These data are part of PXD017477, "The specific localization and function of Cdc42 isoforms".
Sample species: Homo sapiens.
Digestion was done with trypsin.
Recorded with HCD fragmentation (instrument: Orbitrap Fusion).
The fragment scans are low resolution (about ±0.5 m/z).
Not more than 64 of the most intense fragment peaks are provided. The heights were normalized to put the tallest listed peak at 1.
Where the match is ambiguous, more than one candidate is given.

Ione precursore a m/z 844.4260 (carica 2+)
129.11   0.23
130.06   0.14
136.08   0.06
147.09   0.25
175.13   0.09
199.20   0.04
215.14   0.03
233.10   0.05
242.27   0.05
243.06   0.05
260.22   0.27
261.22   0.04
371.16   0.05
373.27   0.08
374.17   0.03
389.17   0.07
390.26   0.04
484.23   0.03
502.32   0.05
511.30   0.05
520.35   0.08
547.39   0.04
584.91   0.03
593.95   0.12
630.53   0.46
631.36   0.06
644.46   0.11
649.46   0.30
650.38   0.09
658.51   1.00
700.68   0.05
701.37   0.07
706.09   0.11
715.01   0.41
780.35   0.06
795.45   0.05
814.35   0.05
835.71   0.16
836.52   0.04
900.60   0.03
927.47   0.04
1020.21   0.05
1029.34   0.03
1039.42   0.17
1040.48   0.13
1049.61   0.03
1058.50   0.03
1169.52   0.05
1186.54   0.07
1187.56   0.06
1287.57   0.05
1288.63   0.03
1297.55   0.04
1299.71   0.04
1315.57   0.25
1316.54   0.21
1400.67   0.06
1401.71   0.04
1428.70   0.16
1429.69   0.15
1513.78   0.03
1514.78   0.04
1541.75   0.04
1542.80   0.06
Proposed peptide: EMQLHREDFEIIK
Probability correct: 99%
Chemical formula: C74H118N20O23S
Matched intensity: 61%
Bond coverage: 7 of 12
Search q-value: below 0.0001
Protein match: Serine/threonine-protein kinase MRCK beta (CDC42BPB, Q9Y5S2)
Location: 68-80
Peak annotations: 129.11 (y1-H2O) | 147.09 (y1) | 233.10 (a2) | 242.27 (y2-H2O) | 243.06 (b2-H2O) | 260.22 (y2) | 371.16 (b3-H2O) | 373.27 (y3) | 389.17 (b3) | 484.23 (b4-H2O) | 520.35 (b8++) | 593.95 (y9++ or b9++) | 649.46 (y5) | 658.51 (b10++) | 795.45 (b6) | 835.71 (p-H2O++) | 1039.42 (b8) | 1040.48 (b8 M+1) | 1049.61 (y8) | 1287.57 (a10) | 1297.55 (b10-H2O) | 1299.71 (y10) | 1315.57 (b10) | 1316.54 (b10 M+1) | 1400.67 (a11) | 1428.70 (b11) | 1429.69 (b11 M+1) | 1513.78 (a12)